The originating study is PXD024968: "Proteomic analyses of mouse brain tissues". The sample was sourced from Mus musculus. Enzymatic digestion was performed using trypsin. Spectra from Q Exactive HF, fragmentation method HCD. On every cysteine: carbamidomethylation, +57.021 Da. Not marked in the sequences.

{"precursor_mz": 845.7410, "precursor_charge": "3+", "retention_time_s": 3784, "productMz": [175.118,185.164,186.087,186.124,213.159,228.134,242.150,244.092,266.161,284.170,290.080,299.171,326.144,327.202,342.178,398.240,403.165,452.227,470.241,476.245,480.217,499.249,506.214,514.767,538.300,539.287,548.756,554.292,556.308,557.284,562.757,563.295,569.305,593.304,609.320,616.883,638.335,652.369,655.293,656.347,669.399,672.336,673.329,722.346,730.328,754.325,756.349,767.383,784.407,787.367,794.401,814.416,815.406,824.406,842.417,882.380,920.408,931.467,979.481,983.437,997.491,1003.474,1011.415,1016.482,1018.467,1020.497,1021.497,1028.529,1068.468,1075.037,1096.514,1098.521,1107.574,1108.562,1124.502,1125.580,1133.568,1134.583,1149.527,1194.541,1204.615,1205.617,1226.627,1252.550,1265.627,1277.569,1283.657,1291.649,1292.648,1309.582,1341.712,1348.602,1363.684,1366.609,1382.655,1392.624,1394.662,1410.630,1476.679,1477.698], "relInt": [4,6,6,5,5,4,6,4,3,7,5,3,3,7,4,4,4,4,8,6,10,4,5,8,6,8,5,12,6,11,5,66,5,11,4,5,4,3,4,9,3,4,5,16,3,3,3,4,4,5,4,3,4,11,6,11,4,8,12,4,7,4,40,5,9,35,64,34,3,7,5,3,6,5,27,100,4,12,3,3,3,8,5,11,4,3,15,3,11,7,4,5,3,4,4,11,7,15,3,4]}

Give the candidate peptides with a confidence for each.
GADVHLECELQGTPPFQVSWHK - 99%

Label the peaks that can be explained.
y9 = 1125.580; y9 2+ = 563.295; b9 = 1011.415; y8 = 1028.529; b10 = 1124.502; b7 = 722.346; y11 = 1283.657; b13 = 1410.630; y9-H2O 2+ = 554.292; b13-H2O = 1392.624; b6 = 593.304; y4 = 557.284; b8 = 882.380; b11 = 1252.550; b5 = 480.217; y5 = 656.347; int. PPFQ = 470.241; y8 2+ = 514.767; y7 = 931.467; y12-NH3 = 1394.662; b12 = 1309.582; y2 = 284.170; y9-H2O = 1107.574; int. LQ = 242.150; int. QG = 186.087; y9-NH3 = 1108.562; y10 = 1226.627; b9 2+ = 506.214; int. PPFQV = 569.305; b10 2+ = 562.757; int. EC = 290.080; y11-H2O = 1265.627; b3 = 244.092; b12 2+ = 655.293; int. QV = 228.134; y6 = 784.407; y5-H2O = 638.335; int. LEC = 403.165; y6-NH3 = 767.383; a5 = 452.227; int. PPF = 342.178; y2-H2O = 266.161; int. LQG = 299.171
Looks chimeric with: VLNASAIPEGQFIDSK, charge 2, m/z 844.95; its peaks: b2 = 213.159; b3 = 327.202; b4 = 398.240; b6 = 556.308; y5 = 609.320; y7 = 794.401; y9 = 1020.497; y11 = 1204.615; y12 = 1291.649